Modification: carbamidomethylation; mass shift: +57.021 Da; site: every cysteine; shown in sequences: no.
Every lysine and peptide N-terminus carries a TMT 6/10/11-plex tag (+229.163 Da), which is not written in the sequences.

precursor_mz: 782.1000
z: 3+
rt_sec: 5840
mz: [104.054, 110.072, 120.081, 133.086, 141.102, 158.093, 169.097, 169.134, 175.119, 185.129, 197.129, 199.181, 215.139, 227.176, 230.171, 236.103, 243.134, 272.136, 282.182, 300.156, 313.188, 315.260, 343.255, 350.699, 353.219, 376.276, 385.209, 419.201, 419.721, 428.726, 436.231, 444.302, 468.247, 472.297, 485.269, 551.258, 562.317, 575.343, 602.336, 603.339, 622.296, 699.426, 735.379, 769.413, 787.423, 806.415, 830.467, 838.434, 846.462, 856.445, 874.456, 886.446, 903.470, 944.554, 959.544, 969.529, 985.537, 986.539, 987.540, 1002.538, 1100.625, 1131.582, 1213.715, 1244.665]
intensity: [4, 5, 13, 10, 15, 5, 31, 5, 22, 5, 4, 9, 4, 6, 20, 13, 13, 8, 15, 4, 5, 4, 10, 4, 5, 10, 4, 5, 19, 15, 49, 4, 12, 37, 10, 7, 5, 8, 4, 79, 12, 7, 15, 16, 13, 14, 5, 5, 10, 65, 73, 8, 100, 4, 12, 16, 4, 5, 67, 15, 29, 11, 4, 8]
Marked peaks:
104.054 → immonium M
120.081 → immonium F
141.102 → int. PA-CO
158.093 → y1-NH3
169.097 → int. PA
169.134 → int. VP-CO
175.119 → y1
185.129 → int. AL
197.129 → int. VP
199.181 → int. LL-CO
215.139 → int. LE-CO
227.176 → int. LL
230.171 → intact tag
243.134 → int. LE
272.136 → y2-NH3
282.182 → int. PAL
300.156 → int. LAD
315.260 → a1
343.255 → b1
353.219 → int. PALA
385.209 → int. PSSL
419.201 → y3-NH3
436.231 → y3
444.302 → a2
468.247 → int. PALAD
472.297 → b2
551.258 → y4
575.343 → a3
603.339 → b3
622.296 → y5
735.379 → y6
769.413 → b5-H2O
787.423 → b5
806.415 → y7
846.462 → a6
856.445 → b6-H2O
874.456 → b6
886.446 → y8-NH3
903.470 → y8
959.544 → a7
969.529 → b7-H2O
987.540 → b7
1002.538 → y9
1100.625 → b8
1131.582 → y10
1213.715 → b9
1244.665 → y11
Sequences that fit:
1) LEMPSSLLLEVPALADFNR: high, 99%
PTMs: only the fixed ones | Molecular formula: C103[13C]4H175N24[15N]O31S | Backbone bonds with an ion: 16 of 18 | Protein match: Dystrophin (Dmd, P11531) | Residues: 2452-2470 | Taxon: Mus musculus | Stretches of unproven order: P4-S5, F17-N18

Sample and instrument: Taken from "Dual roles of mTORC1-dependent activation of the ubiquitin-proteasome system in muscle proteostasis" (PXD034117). Organism: Mus musculus. Experimental condition: material: skeletal muscle. Digestion: trypsin. The instrument was Q Exactive HF.